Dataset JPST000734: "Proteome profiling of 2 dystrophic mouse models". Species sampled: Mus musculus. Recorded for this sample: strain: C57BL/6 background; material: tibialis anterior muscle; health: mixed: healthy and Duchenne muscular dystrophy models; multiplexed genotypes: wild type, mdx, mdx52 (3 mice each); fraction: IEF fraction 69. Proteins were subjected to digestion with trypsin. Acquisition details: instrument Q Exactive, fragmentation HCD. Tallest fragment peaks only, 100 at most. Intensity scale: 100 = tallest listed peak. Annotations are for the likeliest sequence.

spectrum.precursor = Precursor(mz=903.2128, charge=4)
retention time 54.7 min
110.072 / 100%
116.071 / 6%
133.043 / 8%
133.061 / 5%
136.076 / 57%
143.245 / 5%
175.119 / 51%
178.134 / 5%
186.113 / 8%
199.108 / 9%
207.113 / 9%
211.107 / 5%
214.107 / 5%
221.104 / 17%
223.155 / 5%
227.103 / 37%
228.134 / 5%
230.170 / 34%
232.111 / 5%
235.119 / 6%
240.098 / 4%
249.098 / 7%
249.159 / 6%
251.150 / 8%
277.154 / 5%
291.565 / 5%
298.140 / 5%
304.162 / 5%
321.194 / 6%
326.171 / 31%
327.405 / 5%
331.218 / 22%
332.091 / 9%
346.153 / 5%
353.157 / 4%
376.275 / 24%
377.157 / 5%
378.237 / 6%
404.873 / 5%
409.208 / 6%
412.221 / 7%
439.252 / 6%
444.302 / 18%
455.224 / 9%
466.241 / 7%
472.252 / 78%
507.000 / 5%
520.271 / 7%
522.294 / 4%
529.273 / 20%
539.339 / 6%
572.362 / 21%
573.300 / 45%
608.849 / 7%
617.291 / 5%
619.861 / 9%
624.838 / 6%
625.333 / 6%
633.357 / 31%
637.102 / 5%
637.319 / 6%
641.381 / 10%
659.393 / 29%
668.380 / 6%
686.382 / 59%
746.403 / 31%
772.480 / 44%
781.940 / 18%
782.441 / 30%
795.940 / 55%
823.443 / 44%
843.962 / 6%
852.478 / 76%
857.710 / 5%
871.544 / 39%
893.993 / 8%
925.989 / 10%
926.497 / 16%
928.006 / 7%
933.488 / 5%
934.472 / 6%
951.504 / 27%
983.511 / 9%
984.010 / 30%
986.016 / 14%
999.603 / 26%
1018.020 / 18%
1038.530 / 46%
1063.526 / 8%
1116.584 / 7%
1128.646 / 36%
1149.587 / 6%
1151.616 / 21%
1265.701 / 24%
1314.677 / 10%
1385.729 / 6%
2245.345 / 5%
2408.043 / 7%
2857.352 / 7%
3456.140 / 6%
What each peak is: 175.12 y1, 304.16 y2, 472.25 y4, 573.30 y5, 686.38 y6, 823.44 y7, 412.22 y7²⁺, 951.50 y8, 1038.53 y9, 1151.62 y10, 1314.68 y11, 1385.73 y12, 331.22 b1, 444.30 b2, 572.36 b3, 659.39 b4, 772.48 b5, 871.54 b6, 999.60 b7, 1128.65 b8, 1265.70 b9, 633.36 b9²⁺, 746.40 b11²⁺, 795.94 b12²⁺, 852.48 b13²⁺, 925.99 b14²⁺, 983.51 b15²⁺, 1063.53 b16²⁺, 455.22 y4-NH3, 933.49 y8-H2O, 934.47 y8-NH3, 641.38 b4-H2O, 624.84 b9-NH3²⁺, 843.96 b13-NH3²⁺, 199.11 internal-TP, 223.16 internal-HL-CO, 227.10 internal-PE, 228.13 internal-VQ, 235.12 internal-HP, 249.16 internal-YL-CO, 251.15 internal-HL, 277.15 internal-YL, 298.14 internal-PAE, 326.17 internal-PEV, 353.16 internal-SQH, 439.25 internal-PEVI, 466.24 internal-LSQH, 110.07 H immonium, 133.04 C(cam) immonium, 136.08 Y immonium, 230.17 intact tag, 926.50 b14²⁺ iso1
Plausible peptides:
  (tmt)-TIQSLVQEHPEVIM(ox)DC(cam)VAYLSQHLTPAER: 0.99
Modifications: a TMT 6/10/11-plex tag on the N-terminus, oxidation on M14 and carbamidomethylation on C16 | Monoisotopic mass: 3608.8170 Da | Mass error: +1.4 ppm | Bond coverage: 26 of 28 | Protein: Acetyl-CoA carboxylase 2 (Acacb, E9Q4Z2) | Location: 2404-2432 | Order not fixed by the main ion series: P10-E11, P26-A27